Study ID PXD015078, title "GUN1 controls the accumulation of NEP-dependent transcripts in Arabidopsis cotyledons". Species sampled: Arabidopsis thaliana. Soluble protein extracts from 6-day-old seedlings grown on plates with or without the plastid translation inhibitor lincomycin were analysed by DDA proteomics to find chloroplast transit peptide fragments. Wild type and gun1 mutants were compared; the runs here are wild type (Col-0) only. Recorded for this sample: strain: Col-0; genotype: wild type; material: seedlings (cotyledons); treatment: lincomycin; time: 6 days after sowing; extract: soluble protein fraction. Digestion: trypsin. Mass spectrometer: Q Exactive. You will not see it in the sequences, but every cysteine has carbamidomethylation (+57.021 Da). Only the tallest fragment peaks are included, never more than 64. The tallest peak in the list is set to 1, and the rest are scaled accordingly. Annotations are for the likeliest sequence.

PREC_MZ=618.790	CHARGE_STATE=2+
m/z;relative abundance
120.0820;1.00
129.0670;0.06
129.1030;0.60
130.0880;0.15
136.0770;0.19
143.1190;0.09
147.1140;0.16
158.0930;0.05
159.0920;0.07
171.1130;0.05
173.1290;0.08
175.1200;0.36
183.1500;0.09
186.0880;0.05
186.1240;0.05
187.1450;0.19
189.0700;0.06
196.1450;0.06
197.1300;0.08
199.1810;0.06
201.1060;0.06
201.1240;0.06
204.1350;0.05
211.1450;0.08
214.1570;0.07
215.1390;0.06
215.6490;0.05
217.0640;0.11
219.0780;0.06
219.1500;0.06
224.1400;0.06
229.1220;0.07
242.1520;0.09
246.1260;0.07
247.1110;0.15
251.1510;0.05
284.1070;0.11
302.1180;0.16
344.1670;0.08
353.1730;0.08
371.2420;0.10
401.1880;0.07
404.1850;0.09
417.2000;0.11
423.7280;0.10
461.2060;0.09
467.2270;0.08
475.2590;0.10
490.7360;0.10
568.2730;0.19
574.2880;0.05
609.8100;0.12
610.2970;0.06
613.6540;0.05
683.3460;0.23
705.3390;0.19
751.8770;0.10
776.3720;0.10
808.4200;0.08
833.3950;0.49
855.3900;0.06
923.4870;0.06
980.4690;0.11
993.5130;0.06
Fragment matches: 175.1200 = y1, 467.2270 = y3, 568.2730 = y4, 705.3390 = y5, 353.1730 = y5^2, 776.3720 = y6, 833.3950 = y7, 417.2000 = y7^2, 980.4690 = y8, 490.7360 = y8^2, 404.1850 = b3, 461.2060 = b4, 158.0930 = y1-NH3, 344.1670 = y5-H2O^2, 229.1220 = a2, 129.0670 = internal GA, 120.0820 = F immonium, 136.0770 = Y immonium
Rank 1: (+27.99)-DLFGAHTYER (prob. 85%)
Theoretical neutral mass: 1235.5571 Da
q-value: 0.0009
Observed mass: 1235.565 Da